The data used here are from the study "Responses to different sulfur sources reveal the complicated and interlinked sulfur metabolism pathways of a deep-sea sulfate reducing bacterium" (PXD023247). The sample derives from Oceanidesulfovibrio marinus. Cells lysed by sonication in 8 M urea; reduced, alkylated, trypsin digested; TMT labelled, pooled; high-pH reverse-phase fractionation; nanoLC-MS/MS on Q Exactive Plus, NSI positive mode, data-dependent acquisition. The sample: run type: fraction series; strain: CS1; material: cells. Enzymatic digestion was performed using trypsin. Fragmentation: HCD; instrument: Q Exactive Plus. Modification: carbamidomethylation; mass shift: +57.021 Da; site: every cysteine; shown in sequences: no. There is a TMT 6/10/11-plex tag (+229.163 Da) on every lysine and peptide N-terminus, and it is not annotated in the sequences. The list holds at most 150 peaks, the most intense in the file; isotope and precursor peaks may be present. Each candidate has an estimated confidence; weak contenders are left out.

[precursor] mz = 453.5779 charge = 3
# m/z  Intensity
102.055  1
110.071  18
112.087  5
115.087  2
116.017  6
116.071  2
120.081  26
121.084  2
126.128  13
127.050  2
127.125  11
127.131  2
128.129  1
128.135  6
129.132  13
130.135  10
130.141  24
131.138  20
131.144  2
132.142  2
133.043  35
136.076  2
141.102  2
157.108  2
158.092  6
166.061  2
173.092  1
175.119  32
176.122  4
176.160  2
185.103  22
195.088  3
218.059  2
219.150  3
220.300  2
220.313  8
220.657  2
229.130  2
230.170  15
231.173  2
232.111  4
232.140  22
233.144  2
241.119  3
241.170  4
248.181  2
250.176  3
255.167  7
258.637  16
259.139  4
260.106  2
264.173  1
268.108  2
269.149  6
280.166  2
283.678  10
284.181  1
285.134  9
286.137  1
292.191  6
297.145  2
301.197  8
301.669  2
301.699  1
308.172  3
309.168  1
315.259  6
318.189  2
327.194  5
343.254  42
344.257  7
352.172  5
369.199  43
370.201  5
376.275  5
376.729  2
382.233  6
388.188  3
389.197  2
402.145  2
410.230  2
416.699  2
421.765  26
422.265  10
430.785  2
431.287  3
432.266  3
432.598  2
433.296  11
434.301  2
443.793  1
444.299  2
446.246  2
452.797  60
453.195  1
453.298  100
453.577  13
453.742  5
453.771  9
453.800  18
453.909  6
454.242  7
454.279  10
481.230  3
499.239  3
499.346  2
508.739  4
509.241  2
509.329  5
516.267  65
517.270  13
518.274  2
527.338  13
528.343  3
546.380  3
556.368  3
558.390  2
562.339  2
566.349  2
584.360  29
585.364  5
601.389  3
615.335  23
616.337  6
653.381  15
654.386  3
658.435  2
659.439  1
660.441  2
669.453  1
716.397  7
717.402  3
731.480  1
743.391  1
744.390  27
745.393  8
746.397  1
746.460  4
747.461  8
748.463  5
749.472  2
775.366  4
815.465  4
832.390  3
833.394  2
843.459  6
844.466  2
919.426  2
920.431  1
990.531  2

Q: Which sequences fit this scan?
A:
1. LPSGCVFHGR (prob. 0.99)

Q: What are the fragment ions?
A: 175.119 (y1 +R) | 232.140 (y2 +G) | 369.199 (y3 +H) | 185.103 (y3++) | 516.267 (y4 +F) | 258.637 (y4++) | 615.335 (y5 +V) | 308.172 (y5++) | 775.366 (y6 +C) | 388.188 (y6++) | 832.390 (y7 +G) | 416.699 (y7++) | 919.426 (y8 +S) | 508.739 (y9++ +P) | 343.254 (b1 +L) | 527.338 (b3 +PS) | 584.360 (b4 +G) | 744.390 (b5 +C) | 843.459 (b6 +V) | 990.531 (b7 +F) | 157.108 (y1-H2O) | 158.092 (y1-NH3) | 352.172 (y3-NH3) | 499.239 (y4-NH3) | 509.329 (b3-H2O) | 566.349 (b4-H2O) | 315.259 (a1) | 499.346 (a3) | 556.368 (a4) | 716.397 (a5) | 815.465 (a6) | 453.577 (precursor+++) | 195.088 (internal-HG) | 218.059 (internal-GC) | 232.111 (internal-CV-CO) | 260.106 (internal-CV) | 285.134 (internal-FH) | 402.145 (internal-PSGC) | 110.071 (immonium H) | 112.087 (immonium R-NH3) | 120.081 (immonium F) | 133.043 (immonium C(cam)) | 230.170 (intact tag) | 126.128 (reporter) | 127.125 (reporter) | 127.131 (reporter) | 128.129 (reporter) | 128.135 (reporter) | 129.132 (reporter) | 130.135 (reporter) | 130.141 (reporter) | 131.138 (reporter) | 131.144 (reporter) | 121.084 (immonium F M+1) | 132.142 (reporter M+1) | 176.122 (y1 M+1) | 231.173 (intact tag M+1) | 233.144 (y2 M+1) | 259.139 (y4++ M+1) | 286.137 (internal-FH M+1) | 344.257 (b1 M+1) | 370.201 (y3 M+1) | 509.241 (y9++ M+1) | 517.270 (y4 M+1) | 518.274 (y4 M+2) | 528.343 (b3 M+1) | 585.364 (b4 M+1) | 616.337 (y5 M+1) | 717.402 (a5 M+1) | 745.393 (b5 M+1) | 746.397 (b5 M+2) | 833.394 (y7 M+1) | 844.466 (b6 M+1) | 920.431 (y8 M+1)

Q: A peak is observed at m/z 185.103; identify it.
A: m/z 185.103 = y3++; the last 3 residues (HGR), charge 2+.

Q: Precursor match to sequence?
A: -0.7 ppm, based on a calculated m/z of 453.5782.